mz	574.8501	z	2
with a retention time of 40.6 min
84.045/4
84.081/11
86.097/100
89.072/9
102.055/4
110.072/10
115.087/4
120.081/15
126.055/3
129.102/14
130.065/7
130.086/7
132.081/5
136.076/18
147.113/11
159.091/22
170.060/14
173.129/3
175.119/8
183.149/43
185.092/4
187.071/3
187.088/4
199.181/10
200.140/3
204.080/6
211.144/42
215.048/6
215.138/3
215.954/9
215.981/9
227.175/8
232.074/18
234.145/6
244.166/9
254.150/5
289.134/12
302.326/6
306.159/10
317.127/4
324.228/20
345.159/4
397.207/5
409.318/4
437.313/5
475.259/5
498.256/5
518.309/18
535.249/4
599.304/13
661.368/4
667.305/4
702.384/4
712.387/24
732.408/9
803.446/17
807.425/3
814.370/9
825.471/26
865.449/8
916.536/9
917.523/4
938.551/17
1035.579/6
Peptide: LPLIITTYSK (99%)
Mods: none
Calculated mass: 1147.6853 Da
Cleavages seen: 9 of 9
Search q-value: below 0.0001
Neutral mass: 1147.686 Da
Order not fixed by the main ion series: none
Marked peaks:
84.081: Imm-K-NH3
86.097: Imm-L/I
129.102: y1-H2O
130.086: y1-NH3
136.076: Imm-Y
147.113: y1
183.149: a2
199.181: int(LI-CO)
211.144: b2
215.138: int(IT)
227.175: int(LI)
234.145: y2
324.228: b3
397.207: y3
409.318: a4
437.313: b4
498.256: y4
518.309: y9 2+
599.304: y5
712.387: y6
825.471: y7
938.551: y8

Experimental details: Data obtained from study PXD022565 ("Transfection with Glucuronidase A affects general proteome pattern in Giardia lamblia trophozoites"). The sample originates from Giardia duodenalis assemblage B. Recorded for this sample: strain: WBC6; material: trophozoites; genotype: wild type (untransfected); medium: modified TYI-S-33. The enzyme used for digestion was trypsin. MS/MS on Q Exactive HF, fragmentation by HCD.